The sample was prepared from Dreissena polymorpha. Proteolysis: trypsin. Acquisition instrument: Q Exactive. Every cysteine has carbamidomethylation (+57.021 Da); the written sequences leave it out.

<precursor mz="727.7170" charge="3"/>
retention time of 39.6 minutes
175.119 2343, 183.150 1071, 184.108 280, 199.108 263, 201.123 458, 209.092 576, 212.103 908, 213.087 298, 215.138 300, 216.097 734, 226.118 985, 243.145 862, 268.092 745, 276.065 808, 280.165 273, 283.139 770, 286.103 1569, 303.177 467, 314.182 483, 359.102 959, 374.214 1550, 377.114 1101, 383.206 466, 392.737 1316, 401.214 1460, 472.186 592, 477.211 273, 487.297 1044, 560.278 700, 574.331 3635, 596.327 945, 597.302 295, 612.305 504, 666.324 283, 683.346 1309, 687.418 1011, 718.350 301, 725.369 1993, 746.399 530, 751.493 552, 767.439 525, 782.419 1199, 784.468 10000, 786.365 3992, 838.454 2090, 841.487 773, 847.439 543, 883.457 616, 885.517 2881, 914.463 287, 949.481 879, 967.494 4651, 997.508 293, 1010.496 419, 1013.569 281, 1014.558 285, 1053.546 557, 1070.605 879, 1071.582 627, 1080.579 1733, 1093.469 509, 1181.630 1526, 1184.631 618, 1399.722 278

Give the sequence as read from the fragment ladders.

Given a precursor m/z of 727.7170 and a charge of 3+, the neutral mass equals 2180.129 Da.

y ions: C-terminus first, starting mass water plus a proton (19.018):
y1 175.119: +156.101 = R
y2 303.177: +128.058 = Q
y3 374.214: +71.037 = A
y4 487.297: +113.083 = L/I
y5 574.331: +87.034 = S
y6 687.418: +113.087 = L/I
y7 784.468: +97.050 = P
y8 885.517: +101.049 = T
y9 1013.569: +128.052 = Q
y10 1070.605: +57.036 = G
y11 1184.631: +114.026 = N
y13 1399.722: +215.091 = a mass that would fit N + T, or Q + S
Last y ion to whole peptide (MH+): 781.41 = a gap of unknown composition

b ladder as read from the N-terminus, with a proton (1.007) as the base:
b2 243.145: +242.138 = a mass that would fit E + L/I, or K + N
b3 314.182: +71.037 = A
b4 401.214: +87.032 = S
b6 612.305: +211.091 = a mass that would fit N + P
b7 683.346: +71.041 = A
b8 782.419: +99.073 = V
b9 883.457: +101.038 = T
b10 997.508: +114.051 = N

Sequence with mass gaps: (242.138 Da)AS(211.091 Da)AVTNNGQTPLSLAQR. Each L may be isoleucine.

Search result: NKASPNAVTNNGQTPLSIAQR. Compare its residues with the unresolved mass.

242.138: NK, 242.138 by calculation
211.091: PN, 211.096 by calculation
The peptide's calculated mass is 2180.130 Da.

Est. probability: 0.99
Explained peaks: y7 (784.468), y5 (574.331), y8 (885.517), y1 (175.119), y3 (374.214), b4 (401.214), y7(2+) (392.737), b7 (683.346), b8 (782.419), y4 (487.297), y6 (687.418), b2-NH3 (226.118), internal PN (212.103), y10 (1070.605), b2 (243.145), internal PNA (283.139), internal TN (216.097), y11 (1184.631), b9 (883.457), y7-NH3 (767.439), b6 (612.305), b3 (314.182), y2 (303.177), b4-H2O (383.206), internal VT (201.123), internal PNAVTN (597.302), b10 (997.508), b7-NH3 (666.324), y9 (1013.569), internal PN-CO (184.108), y13 (1399.722), internal TP (199.108)